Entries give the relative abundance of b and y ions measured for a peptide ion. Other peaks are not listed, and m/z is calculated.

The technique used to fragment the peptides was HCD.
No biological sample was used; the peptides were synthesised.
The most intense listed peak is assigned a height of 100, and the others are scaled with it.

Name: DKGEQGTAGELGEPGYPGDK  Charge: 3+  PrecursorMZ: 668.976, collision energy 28
147.1128,4% = y1+
244.1292,3% = b2+
262.1397,2% = y2+
301.1506,1% = b3+
319.1612,2% = y3+
367.1794,66% = y7++
416.2140,54% = y4+
422.6934,3% = b9++
430.1932,4% = b4+
487.2147,8% = b10++
516.7535,2% = y10++
543.7567,4% = b11++
558.2518,4% = b5+
572.2675,5% = b12++
579.2773,5% = y5+
615.2733,2% = b6+
636.2988,10% = y6+
636.7888,3% = b13++
645.3041,2% = y13++
716.3210,5% = b7+
733.3515,100% = y7+
787.3581,6% = b8+
788.3679,2% = y16++
795.3575,2% = b16++
844.3795,8% = b9+
862.3941,5% = y8+
919.4156,28% = y9+
945.4474,2% = y19++
973.4221,35% = b10+
1032.4996,5% = y10+
1086.5062,7% = b11+
1143.5277,7% = b12+
1218.5637,1% = y12+
1272.5702,11% = b13+

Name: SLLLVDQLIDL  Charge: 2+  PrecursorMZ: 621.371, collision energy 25
132.1019,42% = y1+
201.1234,33% = b2+
247.1288,100% = y2+
314.2074,40% = b3+
360.2129,11% = y3+
427.2915,27% = b4+
526.3599,12% = b5+
769.4454,11% = b7+
882.5295,24% = b8+
995.6136,7% = b9+
1110.6405,10% = b10+

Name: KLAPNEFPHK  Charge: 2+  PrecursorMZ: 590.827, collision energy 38
147.1128,9% = y1+
242.1863,8% = b2+
284.1717,29% = y2+
313.2234,19% = b3+
327.1845,1% = b6++
381.2245,100% = y3+
410.2762,1% = b4+
434.7192,15% = y7++
470.2378,3% = y8++
517.7745,1% = b9++
524.3191,1% = b5+
526.7798,2% = y9++
528.2929,14% = y4+
653.3617,8% = b6+
657.3355,7% = y5+
771.3784,11% = y6+
800.4301,10% = b7+
868.4312,48% = y7+
897.4828,3% = b8+
939.4683,28% = y8+
1034.5417,3% = b9+
1052.5524,13% = y9+

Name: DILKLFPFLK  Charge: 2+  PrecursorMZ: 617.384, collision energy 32
147.1128,81% = y1+
229.1183,100% = b2+
260.1969,40% = y2+
342.2024,25% = b3+
407.2653,8% = y3+
414.2549,13% = b7++
446.7864,36% = y7++
503.3284,40% = y8++
504.3181,97% = y4+
559.8704,20% = y9++
583.3813,27% = b5+
651.3865,56% = y5+
730.4498,55% = b6+
764.4705,97% = y6+
827.5026,11% = b7+
892.5655,78% = y7+
974.5710,40% = b8+
1005.6495,24% = y8+
1087.6550,11% = b9+

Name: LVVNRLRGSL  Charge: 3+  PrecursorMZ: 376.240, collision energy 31
132.1019,21% = y1+
213.1598,6% = b2+
219.1339,16% = y2+
408.2459,6% = y7++
432.2565,2% = y4+
457.7802,100% = y8++
498.3091,2% = b9++
507.3144,98% = y9++
545.3406,7% = y5+

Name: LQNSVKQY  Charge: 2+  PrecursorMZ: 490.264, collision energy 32
182.0812,32% = y1+
242.1499,100% = b2+
310.1397,25% = y2+
312.6712,1% = y5++
335.6978,1% = b6++
356.1928,9% = b3+
399.7271,1% = b7++
433.7220,6% = y7++
438.2347,74% = y3+
443.2249,3% = b4+
537.3031,16% = y4+
542.2933,6% = b5+
624.3351,19% = y5+
670.3882,4% = b6+
738.3781,75% = y6+
798.4468,11% = b7+
866.4366,8% = y7+

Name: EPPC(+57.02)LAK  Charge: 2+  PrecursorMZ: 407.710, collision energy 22
147.1128,11% = y1+
218.1499,20% = y2+
227.1026,1% = b2+
294.6623,46% = y5++
331.2340,15% = y3+
343.1887,6% = y6++
491.2646,21% = y4+
588.3174,100% = y5+

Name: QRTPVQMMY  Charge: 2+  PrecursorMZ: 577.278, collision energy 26
182.0812,41% = y1+
285.1670,3% = b2+
291.6715,2% = b5++
313.1216,32% = y2+
355.7008,47% = b6++
386.2146,4% = b3+
421.2211,64% = b7++
444.1621,7% = y3+
486.7413,17% = b8++
572.2207,3% = y4+
582.3358,21% = b5+
710.3944,65% = b6+
841.4349,100% = b7+
972.4753,31% = b8+

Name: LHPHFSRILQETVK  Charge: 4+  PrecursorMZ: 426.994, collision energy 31
147.1128,71% = y1+
243.1346,13% = b4++
246.1812,15% = y2+
251.1503,100% = b2+
347.2289,13% = y3+
410.5682,5% = b10+++
438.2354,3% = b7++
453.2578,38% = y11+++
453.5825,35% = b11+++
476.2715,11% = y4+
485.2619,8% = b4+
485.6087,57% = y12+++
531.2950,26% = y13+++
537.3193,19% = y9++
551.3195,3% = b9++
604.3301,4% = y5+
610.8535,60% = y10++
615.3488,8% = b10++
679.3830,44% = y11++
679.8701,56% = b11++
717.4141,4% = y6+
727.9094,34% = y12++
875.4635,4% = b7+